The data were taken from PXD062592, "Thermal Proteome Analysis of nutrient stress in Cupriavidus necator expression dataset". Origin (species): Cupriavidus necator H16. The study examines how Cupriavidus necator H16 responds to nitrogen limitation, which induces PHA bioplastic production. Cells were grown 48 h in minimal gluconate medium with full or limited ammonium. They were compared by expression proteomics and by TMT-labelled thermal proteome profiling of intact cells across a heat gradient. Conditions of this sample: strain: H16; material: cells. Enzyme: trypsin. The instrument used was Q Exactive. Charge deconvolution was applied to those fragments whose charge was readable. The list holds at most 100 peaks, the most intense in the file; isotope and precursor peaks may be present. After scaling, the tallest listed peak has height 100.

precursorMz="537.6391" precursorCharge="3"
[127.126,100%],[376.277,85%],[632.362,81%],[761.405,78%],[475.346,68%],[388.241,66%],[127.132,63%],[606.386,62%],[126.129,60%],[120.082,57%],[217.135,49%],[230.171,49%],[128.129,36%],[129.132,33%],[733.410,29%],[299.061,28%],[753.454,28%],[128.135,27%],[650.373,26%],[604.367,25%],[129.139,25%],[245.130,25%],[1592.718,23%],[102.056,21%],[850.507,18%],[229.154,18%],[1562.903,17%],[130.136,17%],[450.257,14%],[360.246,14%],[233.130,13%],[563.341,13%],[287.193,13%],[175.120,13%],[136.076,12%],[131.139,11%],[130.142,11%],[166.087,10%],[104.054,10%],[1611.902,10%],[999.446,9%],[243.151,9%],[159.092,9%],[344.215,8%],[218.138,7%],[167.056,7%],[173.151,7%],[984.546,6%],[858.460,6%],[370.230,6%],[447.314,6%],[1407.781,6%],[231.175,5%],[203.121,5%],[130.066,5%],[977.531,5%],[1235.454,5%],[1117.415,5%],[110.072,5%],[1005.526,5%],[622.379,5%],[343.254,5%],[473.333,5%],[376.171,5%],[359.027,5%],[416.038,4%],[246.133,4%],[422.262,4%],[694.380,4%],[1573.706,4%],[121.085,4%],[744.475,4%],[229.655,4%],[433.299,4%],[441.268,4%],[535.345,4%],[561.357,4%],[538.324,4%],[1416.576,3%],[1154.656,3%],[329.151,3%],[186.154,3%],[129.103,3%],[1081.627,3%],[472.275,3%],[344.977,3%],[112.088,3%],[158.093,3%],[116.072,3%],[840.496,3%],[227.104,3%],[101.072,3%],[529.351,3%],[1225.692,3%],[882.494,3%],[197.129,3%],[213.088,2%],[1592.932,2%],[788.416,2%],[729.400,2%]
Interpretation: (+229.16)-GTPFEPFMVK(+229.16) (0.99)
PTMs: a TMT 6/10/11-plex tag on the N-terminus and a TMT 6/10/11-plex tag on K10
Elemental formula: C71[13C]8H121N13[15N]2O18S
Mass error: +0.7 ppm
Protein: Aerobic-type carbon monoxide dehydrogenase homolog, large subunit (coxL2, Q0KDS2)
Protein positions: 502-511
Species: Cupriavidus necator
Order not shown by the fragments: P3-F4
Matched peaks: {"376.277": "y1", "475.346": "y2", "606.386": "y3", "753.454": "y4", "850.507": "y5", "287.193": "b1", "388.241": "b2", "632.362": "b4", "761.405": "b5", "858.460": "b6", "1005.526": "b7", "370.230": "b2-H2O", "360.246": "a2", "604.367": "a4", "733.410": "a5", "977.531": "a7", "217.135": "int. PF-CO", "227.104": "int. EP", "245.130": "int. PF", "376.171": "int. PFM", "102.056": "Imm-E", "104.054": "Imm-M", "120.082": "Imm-F", "230.171": "tag ion", "126.129": "tag reporter", "127.126": "tag reporter", "127.132": "tag reporter", "128.129": "tag reporter", "128.135": "tag reporter", "129.132": "tag reporter", "129.139": "tag reporter", "130.136": "tag reporter", "130.142": "tag reporter", "131.139": "tag reporter", "121.085": "Imm-F iso1", "218.138": "int. PF-CO iso1", "231.175": "tag ion iso1", "246.133": "int. PF iso1"}